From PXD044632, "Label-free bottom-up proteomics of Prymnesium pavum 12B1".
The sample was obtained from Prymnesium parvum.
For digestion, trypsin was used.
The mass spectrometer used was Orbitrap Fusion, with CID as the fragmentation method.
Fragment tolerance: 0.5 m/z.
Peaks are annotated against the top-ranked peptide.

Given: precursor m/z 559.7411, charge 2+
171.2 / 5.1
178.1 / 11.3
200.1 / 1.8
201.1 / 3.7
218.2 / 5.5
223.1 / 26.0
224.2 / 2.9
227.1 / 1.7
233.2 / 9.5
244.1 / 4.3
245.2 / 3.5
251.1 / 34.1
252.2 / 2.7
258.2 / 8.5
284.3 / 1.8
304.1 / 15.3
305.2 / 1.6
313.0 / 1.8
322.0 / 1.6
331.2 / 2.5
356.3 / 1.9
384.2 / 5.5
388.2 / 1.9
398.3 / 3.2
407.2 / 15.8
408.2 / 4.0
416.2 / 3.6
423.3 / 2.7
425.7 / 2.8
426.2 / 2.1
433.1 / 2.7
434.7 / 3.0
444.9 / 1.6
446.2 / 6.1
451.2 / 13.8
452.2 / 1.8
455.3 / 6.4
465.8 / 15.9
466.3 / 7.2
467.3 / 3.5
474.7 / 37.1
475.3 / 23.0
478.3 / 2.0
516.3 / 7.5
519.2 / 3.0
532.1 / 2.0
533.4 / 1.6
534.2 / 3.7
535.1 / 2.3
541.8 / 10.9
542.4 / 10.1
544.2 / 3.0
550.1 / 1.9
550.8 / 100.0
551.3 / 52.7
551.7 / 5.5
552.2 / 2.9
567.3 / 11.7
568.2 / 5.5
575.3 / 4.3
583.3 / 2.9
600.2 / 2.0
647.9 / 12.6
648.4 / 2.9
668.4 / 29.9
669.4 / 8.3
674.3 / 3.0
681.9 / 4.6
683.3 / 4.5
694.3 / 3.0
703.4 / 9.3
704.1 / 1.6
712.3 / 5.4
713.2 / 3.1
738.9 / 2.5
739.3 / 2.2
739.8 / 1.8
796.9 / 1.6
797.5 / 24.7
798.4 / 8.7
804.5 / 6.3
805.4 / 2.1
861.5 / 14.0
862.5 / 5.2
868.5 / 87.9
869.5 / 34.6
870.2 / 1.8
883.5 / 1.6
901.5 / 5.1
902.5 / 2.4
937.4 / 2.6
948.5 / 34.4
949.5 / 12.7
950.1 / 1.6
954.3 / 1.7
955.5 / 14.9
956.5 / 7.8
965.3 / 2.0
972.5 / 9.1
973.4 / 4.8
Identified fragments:
223.1  a2
233.2  b2-18
251.1  b2
304.1  b3-18
407.2  y3
408.2  y3 13C
423.3  a4
434.7  y7^2
451.2  b4
452.2  b4 13C
534.2  b5-18
550.8  prec-18^2
567.3  y4
568.2  y4 13C
668.4  y5
669.4  y5 13C
694.3  b6-18
712.3  b6
713.2  b6 13C
797.5  y6
798.4  y6 13C
868.5  y7
869.5  y7 13C
937.4  y8-18
955.5  y8
956.5  y8 13C
972.5  b8
973.4  b8 13C
Assignment: YSAETC(+57.02)PYK
ID confidence: very strong
Chemical formula: C49H71N11O17S | Calculated mass: 1117.4750 Da | Explained intensity: 53% | Bonds covered: 7 of 8 | Protein: Uncharacterized protein (AB1Y20_015623, A0AB34K125) | Location: 131-139 | Taxon: Prymnesium parvum | Precursor neutral mass: 1117.468 Da